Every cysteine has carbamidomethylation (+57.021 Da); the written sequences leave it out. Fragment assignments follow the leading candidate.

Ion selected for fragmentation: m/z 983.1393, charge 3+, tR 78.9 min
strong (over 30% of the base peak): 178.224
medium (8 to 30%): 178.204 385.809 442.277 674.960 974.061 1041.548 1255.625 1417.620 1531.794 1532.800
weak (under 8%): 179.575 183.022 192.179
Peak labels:
442.277 y4+
1041.548 y9+
1255.625 y11+ +DV
1531.794 y13+ +YL
1532.800 y13+ isotope
Sequences that fit:
#1 GSGDPSSSSSSGNPLVYLDVDANGK[GG]PLGR: 60%
Measured neutral mass: 2946.396 Da

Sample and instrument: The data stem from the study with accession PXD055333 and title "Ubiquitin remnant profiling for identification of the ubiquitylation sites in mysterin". Material from Homo sapiens was analysed. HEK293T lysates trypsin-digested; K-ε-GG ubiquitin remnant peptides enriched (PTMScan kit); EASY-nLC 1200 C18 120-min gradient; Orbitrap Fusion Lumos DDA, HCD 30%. Sample details: strain: HEK293T; material: cells; extract: K-ε-GG ubiquitin remnant peptide enrichment. The protease here was trypsin. Instrument used: Orbitrap Fusion Lumos. Fragmentation used: HCD.